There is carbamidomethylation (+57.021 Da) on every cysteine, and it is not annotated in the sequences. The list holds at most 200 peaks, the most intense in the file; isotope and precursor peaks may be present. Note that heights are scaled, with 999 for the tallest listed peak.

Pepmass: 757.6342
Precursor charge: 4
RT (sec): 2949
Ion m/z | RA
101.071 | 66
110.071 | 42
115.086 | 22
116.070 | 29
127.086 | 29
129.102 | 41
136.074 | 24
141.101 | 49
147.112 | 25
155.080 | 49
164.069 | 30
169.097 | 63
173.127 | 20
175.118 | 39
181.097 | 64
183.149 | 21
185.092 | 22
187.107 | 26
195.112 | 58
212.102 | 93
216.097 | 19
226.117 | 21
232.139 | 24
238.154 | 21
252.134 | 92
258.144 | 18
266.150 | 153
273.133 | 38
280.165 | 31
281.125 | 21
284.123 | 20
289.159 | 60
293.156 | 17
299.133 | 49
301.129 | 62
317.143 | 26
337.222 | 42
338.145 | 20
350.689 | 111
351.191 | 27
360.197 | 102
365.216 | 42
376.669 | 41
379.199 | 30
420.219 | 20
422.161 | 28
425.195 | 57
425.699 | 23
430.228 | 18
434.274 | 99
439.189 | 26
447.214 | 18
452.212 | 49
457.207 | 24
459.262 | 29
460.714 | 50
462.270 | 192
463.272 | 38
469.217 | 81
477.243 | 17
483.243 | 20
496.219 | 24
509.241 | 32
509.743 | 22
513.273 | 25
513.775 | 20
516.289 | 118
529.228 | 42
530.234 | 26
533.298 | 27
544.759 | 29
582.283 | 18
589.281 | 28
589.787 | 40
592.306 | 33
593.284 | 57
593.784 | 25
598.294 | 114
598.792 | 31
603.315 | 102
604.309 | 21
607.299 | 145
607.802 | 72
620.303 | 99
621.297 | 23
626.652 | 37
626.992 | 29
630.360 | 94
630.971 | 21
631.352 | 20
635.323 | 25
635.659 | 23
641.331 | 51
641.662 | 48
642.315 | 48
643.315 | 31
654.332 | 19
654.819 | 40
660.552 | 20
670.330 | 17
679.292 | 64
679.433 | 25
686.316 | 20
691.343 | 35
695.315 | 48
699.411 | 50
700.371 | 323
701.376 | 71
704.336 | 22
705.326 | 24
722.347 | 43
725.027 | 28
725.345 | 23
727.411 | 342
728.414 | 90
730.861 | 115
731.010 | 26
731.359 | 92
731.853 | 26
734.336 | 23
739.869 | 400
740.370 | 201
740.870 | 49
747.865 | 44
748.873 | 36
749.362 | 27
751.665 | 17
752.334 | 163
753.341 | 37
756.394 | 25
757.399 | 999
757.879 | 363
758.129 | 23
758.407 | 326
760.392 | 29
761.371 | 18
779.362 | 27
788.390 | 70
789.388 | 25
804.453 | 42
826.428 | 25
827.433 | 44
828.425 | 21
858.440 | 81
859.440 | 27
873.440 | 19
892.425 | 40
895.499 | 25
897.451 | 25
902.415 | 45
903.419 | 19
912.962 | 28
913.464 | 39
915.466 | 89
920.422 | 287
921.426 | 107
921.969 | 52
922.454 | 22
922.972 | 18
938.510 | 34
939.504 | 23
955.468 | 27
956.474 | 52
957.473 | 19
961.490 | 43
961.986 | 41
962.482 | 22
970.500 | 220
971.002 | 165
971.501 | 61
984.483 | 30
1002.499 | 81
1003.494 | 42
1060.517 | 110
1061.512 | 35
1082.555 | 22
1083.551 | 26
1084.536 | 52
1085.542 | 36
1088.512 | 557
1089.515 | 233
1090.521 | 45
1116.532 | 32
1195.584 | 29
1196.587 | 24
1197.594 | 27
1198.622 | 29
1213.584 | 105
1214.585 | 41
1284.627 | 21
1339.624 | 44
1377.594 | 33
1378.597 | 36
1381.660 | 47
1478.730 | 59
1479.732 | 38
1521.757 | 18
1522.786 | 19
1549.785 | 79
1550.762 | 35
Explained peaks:
175.118: y1
232.139: y2
289.159: y3
360.197: y4
459.262: y5
516.289: y6
603.315: y7
700.371: y8
350.689: y8++
379.199: y9++
858.440: y10
915.466: y11
1002.499: y12
1116.532: y13
1213.584: y14
607.299: y14++
1284.627: y15
1381.660: y16
691.343: y16++
1478.730: y17
739.869: y17++
873.440: y20++
921.969: y21++
970.500: y22++
301.129: b2
469.217: b4
695.315: b6
752.334: b7
376.669: b7++
425.195: b8++
920.422: b9
460.714: b9++
509.241: b10++
1088.512: b11
544.759: b11++
593.284: b12++
1339.624: b14
670.330: b14++
1549.785: b16
956.474: b20++
293.156: y7-H2O++
897.451: y11-H2O
984.483: y12-H2O
1195.584: y14-H2O
598.294: y14-H2O++
730.861: y17-H2O++
912.962: y21-H2O++
913.464: y21-NH3++
961.490: y22-H2O++
902.415: b9-H2O
273.133: a2
892.425: a9
1060.517: a11
127.086: int(GP-CO)
141.101: int(PA-CO)
155.080: int(GP)
169.097: int(PA)
185.092: int(PS)
195.112: int(PP)
212.102: int(PN)
216.097: int(GTG)
226.117: int(GPA)
252.134: int(PPG)
266.150: int(PAP)
281.125: int(PNS-H2O)
284.123: int(PEG)
299.133: int(PNS)
365.216: int(PGPL)
420.219: int(PAPPG)
452.212: int(PAPEG)
457.207: int(PNSGT)
462.270: int(PPGPL)
477.243: int(PPAPN)
110.071: imm H
136.074: imm Y
351.191: y8++ iso1
425.699: b8++ iso1
463.272: int(PPGPL) iso1
509.743: b10++ iso1
593.784: b12++ iso1
598.792: y14-H2O++ iso1
604.309: y7 iso1
607.802: y14++ iso1
701.376: y8 iso1
731.359: y17-H2O++ iso1
731.853: y17-H2O++ iso2
740.370: y17++ iso1
740.870: y17++ iso2
753.341: b7 iso1
859.440: y10 iso1
903.419: b9-H2O iso1
921.426: b9 iso1
961.986: y22-H2O++ iso1
962.482: y22-H2O++ iso2
971.002: y22++ iso1
971.501: y22++ iso2
1003.494: y12 iso1
1061.512: a11 iso1
1089.515: b11 iso1
1090.521: b11 iso2
1196.587: y14-H2O iso1
1197.594: y14-H2O iso2
1214.585: y14 iso1
1479.732: y17 iso1
First choice: HYPAPEGPAPAPPGPLPPAPNSGTGPSGVAGGR, 0.99
Monoisotopic mass: 3026.4999 Da | Precursor mass error: +2.6 ppm | Matched intensity: 60% | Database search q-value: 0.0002 | Order not shown by the fragments: H1-Y2, P3-A4, P5-E6, P15-L16

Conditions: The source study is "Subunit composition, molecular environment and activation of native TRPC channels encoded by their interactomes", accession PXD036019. Organisms in this study: Mus musculus and Rattus norvegicus. Conditions of this sample: material: brain plasma membrane-enriched fraction; genotype: TRPC1 knockout; treatment: affinity purification with anti-TRPC1 antibodies (1A+1B); extract: solubilised in ComplexioLyte CL-91. Peptides were generated by digestion with trypsin.